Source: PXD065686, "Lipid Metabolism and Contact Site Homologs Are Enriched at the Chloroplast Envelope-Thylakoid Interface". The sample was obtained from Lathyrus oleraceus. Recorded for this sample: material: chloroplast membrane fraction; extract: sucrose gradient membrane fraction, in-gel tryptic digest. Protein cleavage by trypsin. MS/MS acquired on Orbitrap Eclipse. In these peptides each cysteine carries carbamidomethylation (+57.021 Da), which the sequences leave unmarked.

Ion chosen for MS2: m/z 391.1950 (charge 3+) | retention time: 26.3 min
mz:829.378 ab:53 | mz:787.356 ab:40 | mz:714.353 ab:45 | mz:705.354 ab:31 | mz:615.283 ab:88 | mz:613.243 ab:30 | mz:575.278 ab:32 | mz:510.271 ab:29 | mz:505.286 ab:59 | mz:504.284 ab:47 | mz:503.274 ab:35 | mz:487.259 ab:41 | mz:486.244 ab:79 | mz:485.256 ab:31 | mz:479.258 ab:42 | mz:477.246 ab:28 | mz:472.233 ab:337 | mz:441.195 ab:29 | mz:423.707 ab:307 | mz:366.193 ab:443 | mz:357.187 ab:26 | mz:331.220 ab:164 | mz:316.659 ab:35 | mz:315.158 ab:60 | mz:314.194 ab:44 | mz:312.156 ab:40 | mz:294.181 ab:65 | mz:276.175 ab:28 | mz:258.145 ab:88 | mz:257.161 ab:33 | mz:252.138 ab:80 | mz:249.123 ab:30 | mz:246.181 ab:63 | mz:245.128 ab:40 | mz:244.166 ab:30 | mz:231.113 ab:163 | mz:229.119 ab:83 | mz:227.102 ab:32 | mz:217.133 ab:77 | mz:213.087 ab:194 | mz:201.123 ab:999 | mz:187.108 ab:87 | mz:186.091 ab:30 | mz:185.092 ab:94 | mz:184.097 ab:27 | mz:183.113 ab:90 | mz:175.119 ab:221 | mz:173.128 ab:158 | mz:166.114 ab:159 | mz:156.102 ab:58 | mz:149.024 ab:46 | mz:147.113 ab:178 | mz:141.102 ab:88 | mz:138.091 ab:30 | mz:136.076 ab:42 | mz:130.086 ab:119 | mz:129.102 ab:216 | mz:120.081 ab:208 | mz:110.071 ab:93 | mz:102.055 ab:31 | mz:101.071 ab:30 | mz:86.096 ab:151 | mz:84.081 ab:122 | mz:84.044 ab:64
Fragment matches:
ion	m/z
y1 +R	175.119
y2 +R	331.220
y2 2+	166.114
y4 2+ +GD	252.138
y5 2+ +E	316.659
y6 2+ +V	366.193
y7 2+ +D	423.707
y8 2+ +P	472.233
y8 3+	315.158
b2 +DL	229.119
b4 +PD	441.195
y2-NH3	314.194
y4-H2O	485.256
y4-NH3	486.244
y5-NH3	615.283
y6-NH3	714.353
y6-H2O 2+	357.187
y7-NH3	829.378
a2	201.123
int. PD-CO	185.092
int. PD	213.087
int. PDV	312.156
int. PDVEGD	613.243
imm(E-H2O)	84.044
imm(L/I)	86.096
imm(E)	102.055
Best hit: DLPDVEGDRR
Probability: 99%
Modifications: none; Elemental formula: C47H78N16O19; Precursor error: +0.2 ppm; Matched intensity: 59%; Bond coverage: 7 of 9; From protein: Homogentisate phytyltransferase 2 (KIW84_062457, A0A9D4W552); Location: 285-294; Taxon: Pisum sativum; Residues the ladder does not order: D1-L2, G7-D8